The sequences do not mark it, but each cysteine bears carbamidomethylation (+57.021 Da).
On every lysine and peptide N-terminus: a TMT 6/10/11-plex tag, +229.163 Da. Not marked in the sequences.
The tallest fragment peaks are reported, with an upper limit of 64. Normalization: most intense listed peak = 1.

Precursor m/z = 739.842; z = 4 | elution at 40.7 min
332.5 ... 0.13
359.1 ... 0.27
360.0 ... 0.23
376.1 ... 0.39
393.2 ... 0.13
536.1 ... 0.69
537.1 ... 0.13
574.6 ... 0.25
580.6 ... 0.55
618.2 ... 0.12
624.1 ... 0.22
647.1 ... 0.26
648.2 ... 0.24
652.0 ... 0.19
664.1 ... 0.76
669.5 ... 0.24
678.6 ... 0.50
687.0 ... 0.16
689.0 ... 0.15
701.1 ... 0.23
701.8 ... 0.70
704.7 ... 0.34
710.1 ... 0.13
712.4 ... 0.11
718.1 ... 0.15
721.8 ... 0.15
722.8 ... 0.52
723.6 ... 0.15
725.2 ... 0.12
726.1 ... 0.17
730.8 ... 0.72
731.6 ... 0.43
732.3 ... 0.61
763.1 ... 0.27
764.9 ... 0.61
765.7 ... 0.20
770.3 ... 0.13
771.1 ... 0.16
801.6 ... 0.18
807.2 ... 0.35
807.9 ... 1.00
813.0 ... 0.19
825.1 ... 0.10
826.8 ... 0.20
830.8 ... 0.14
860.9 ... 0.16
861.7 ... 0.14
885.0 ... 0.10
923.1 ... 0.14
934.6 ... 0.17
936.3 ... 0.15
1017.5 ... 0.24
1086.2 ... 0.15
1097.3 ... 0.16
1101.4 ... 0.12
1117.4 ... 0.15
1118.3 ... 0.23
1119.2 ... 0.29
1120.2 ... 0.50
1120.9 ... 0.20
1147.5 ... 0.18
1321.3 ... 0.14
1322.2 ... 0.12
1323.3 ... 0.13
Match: VSTCTDHELENHSMYCVQCK
Estimated confidence: 99%
Modifications: only the fixed ones | Chemical formula: C116[13C]8H196N32[15N]2O41S4 | Theoretical neutral mass: 2955.3389 Da | Backbone bonds with an ion: 8 of 19 | Source protein: E3 ubiquitin-protein ligase TRIM9 (Trim9, Q8C7M3) | Residues: 226-245 | Precursor neutral mass: 2955.339 Da | Order taken from the database: V1-E10, N11-H12, S13-M14
Ions assigned: 376.1 y1; 536.1 y2; 664.1 y3; 332.5 y3++; 763.1 y4; 923.1 y5; 1086.2 y6; 701.8 b10++; 826.8 b12++; 1017.5 b15++; 678.6 b15+++; 1097.3 b16++; 764.9 b17+++; 359.1 y1-NH3; 647.1 y3-NH3; 580.6 b13+++ or b8++; 807.9 b18+++ or y17-H2O+++; 537.1 y2 isotope

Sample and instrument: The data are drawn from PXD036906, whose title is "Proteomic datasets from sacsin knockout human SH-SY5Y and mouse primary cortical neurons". This sample is of Mus musculus origin. Proteolysis was carried out with trypsin. Method used for fragmentation: CID. Fragment m/z values are accurate only to about 0.5.